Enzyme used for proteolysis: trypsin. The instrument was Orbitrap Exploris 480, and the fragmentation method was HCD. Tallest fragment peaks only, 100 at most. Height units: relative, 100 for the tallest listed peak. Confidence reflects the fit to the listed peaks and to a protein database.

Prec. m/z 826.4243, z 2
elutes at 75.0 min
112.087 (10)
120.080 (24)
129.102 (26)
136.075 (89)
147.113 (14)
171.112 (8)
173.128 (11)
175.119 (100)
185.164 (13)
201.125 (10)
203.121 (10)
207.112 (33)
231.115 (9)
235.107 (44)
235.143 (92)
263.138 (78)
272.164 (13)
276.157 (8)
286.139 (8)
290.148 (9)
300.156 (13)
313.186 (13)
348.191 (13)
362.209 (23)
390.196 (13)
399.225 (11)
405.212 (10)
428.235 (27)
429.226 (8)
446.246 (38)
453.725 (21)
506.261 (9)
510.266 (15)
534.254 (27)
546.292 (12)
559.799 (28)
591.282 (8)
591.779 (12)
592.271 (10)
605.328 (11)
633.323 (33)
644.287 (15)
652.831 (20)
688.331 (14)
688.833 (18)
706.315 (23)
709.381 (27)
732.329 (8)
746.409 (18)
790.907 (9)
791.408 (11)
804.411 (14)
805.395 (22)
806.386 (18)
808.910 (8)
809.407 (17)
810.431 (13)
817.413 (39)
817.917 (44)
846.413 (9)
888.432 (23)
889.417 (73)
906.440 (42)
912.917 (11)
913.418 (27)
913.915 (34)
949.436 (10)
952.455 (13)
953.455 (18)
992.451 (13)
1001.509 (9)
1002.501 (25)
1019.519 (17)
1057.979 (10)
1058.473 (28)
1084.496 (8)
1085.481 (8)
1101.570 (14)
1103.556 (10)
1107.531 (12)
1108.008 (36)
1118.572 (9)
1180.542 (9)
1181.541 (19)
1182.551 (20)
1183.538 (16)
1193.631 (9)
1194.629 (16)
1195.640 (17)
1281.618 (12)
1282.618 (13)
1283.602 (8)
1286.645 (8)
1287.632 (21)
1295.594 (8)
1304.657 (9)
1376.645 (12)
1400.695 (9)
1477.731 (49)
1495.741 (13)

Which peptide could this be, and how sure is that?
AYLGEVLPTFDRDR [confident, 99%]

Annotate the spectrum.
112.087 Imm-R-NH3; 120.080 Imm-F; 136.075 Imm-Y; 171.112 internal LG; 175.119 y1; 207.112 a2; 235.107 b2; 286.139 internal GEV; 290.148 y2; 300.156 internal LGE; 348.191 b3; 399.225 internal LGEV; 405.212 b4; 428.235 y3-H2O; 446.246 y3; 453.725 y7^2+; 506.261 a5; 510.266 y8^2+; 534.254 b5; 559.799 y9^2+; 605.328 a6; 633.323 b6; 652.831 y11^2+; 709.381 y12^2+; 732.329 internal PTFDRD; 746.409 b7; 790.907 y13^2+; 791.408 y13^2+ isotope; 817.413 parent-H2O^2+; 817.917 parent-NH3^2+; 888.432 y7-H2O; 889.417 y7-NH3; 906.440 y7; 1001.509 y8-H2O; 1002.501 y8-NH3; 1019.519 y8; 1101.570 y9-NH3; 1286.645 y11-H2O; 1287.632 y11-NH3; 1304.657 y11; 1477.731 b13
Likely also present: YVVMSAPSKDDTPMFVC[Carbamidomethyl]GVNEK, 3+, precursor 825.38. Ions: 147.113 y1; 263.138 b2; 276.157 y2; 362.209 b3; 390.196 y3; 706.315 y6; 952.455 y8; 1180.542 y10